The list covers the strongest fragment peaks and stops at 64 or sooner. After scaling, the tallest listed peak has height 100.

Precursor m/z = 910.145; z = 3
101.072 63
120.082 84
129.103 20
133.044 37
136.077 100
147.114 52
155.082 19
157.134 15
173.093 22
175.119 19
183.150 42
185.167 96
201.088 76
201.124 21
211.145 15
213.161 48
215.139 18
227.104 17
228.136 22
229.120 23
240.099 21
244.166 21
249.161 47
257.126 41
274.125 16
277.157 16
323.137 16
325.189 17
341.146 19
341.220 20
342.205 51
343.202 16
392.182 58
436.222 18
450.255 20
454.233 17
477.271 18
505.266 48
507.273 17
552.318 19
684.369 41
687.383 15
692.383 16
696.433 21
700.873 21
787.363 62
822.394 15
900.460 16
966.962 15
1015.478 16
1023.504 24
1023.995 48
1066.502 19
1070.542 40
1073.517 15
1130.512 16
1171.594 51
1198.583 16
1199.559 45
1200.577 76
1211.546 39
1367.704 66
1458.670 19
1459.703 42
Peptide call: LVQQTILC(+57.02)YQNPVTGLLSASHEQ(+0.98)K
Estimated confidence: 90%
Mods: carbamidomethylation on C8 and deamidation on Q23 | Chemical formula: C119H194N32O39S | Neutral mass: 2727.413 Da | Order taken from the database: L1-V2, Q4-I6, C8-N11, P12-V13, S18-Q23
Interpreted peaks: 101.072 imm(Q); 129.103 y1-H2O; 133.044 imm(C(cam)); 136.077 imm(Y); 147.114 y1; 185.167 a2; 213.161 b2; 325.189 QTI-H2O internal; 341.220 b3; 343.202 QTI internal; 507.273 y9(2+); 552.318 b5-H2O; 684.369 y13(2+); 787.363 y7; 900.460 y8; 966.962 y17(2+); 1023.504 y18(2+); 1070.542 y10; 1171.594 y11; 1367.704 y13

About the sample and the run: Sample species: Homo sapiens. Sample details: method: Q Exactive, LC-MS/MS. Protease used: trypsin. The method of fragmentation was HCD.